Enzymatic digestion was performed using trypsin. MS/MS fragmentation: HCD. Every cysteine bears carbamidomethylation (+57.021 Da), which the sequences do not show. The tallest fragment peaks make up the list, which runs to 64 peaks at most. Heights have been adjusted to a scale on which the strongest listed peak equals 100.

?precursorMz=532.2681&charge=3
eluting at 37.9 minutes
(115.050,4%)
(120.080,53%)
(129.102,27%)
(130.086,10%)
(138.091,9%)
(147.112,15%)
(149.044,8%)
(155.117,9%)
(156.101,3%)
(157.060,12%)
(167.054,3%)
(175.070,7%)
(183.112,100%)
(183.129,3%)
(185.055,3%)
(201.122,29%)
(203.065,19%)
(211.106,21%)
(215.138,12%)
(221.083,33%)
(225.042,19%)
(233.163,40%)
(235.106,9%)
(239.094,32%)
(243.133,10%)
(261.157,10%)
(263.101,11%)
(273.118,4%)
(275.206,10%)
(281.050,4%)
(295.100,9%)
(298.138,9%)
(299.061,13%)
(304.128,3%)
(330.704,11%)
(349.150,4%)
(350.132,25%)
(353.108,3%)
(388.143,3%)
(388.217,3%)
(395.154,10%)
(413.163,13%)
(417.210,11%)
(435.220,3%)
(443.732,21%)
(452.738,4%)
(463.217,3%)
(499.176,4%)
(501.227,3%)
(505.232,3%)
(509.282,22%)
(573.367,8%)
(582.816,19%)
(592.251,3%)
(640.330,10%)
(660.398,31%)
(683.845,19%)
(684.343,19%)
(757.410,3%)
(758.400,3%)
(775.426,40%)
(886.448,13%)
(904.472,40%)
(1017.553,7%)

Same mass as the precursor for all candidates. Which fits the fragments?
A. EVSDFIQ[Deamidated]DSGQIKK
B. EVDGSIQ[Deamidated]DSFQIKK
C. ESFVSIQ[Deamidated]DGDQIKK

The peptide is EVSDFIQ[Deamidated]DSGQIKK (A). Matched ions (b and y): 14 for A, 3 for B and 3 for C.

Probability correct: 99%
Interpreted peaks: y1+ +K 147.11; y2+ +K 275.21; y5+ +GQI 573.37; y6+ +S 660.40; y6++ 330.70; y7+ +D 775.43; y7++ 388.22; y8+ +Q[Deamidated] 904.47; y8++ 452.74; y9+ +I 1017.55; y9++ 509.28; y10++ +F 582.82; y11++ +D 640.33; y12++ +S 683.85; y1-H2O+ 129.10; y1-NH3+ 130.09; y7-H2O+ 757.41; y7-NH3+ 758.40; y8-H2O+ 886.45; y8-H2O++ 443.73; b2-H2O+ 211.11; b3-H2O+ 298.14; b4-H2O+ 413.16; a2+ 201.12; internal SD-CO 175.07; internal SD-H2O 185.06; internal SD 203.07; internal IQ[Deamidated]-CO 215.14; internal FI-CO 233.16; internal DF-CO 235.11; internal IQ[Deamidated] 243.13; internal FI 261.16; internal DF 263.10; internal SGQ 273.12; internal SDF 350.13; internal DSGQ 388.14; internal SDFI 463.22; imm F 120.08; y12++ 13C 684.34